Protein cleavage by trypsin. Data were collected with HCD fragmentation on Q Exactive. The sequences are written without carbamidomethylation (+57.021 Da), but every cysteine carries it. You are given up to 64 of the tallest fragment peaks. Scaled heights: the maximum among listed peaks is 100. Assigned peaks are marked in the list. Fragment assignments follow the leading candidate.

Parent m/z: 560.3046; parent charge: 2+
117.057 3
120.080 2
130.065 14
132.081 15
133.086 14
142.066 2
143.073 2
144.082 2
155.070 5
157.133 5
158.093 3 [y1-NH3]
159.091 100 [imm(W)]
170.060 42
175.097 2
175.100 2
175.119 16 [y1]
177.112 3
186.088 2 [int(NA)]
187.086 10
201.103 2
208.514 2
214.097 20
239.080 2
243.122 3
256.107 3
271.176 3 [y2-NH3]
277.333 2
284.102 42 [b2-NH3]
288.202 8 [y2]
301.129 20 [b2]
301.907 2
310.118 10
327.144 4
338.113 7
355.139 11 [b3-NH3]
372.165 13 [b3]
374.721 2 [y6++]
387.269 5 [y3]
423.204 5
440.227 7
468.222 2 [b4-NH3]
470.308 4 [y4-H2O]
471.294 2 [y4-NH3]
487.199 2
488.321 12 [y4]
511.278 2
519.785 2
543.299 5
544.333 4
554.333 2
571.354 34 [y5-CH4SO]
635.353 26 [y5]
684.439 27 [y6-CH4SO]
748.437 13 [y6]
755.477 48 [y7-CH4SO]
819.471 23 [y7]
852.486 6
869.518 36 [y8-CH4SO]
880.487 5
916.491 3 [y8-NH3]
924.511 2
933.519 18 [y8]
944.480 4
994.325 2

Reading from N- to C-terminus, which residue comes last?
Arginine, i.e. R.

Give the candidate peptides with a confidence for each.
WNAIM(ox)TVLR
Probability: 99%

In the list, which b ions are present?
b2 and b3.

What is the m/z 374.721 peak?
The m/z 374.721 peak is y6++, meaning the last 6 residues (IMTVLR), charge 2+.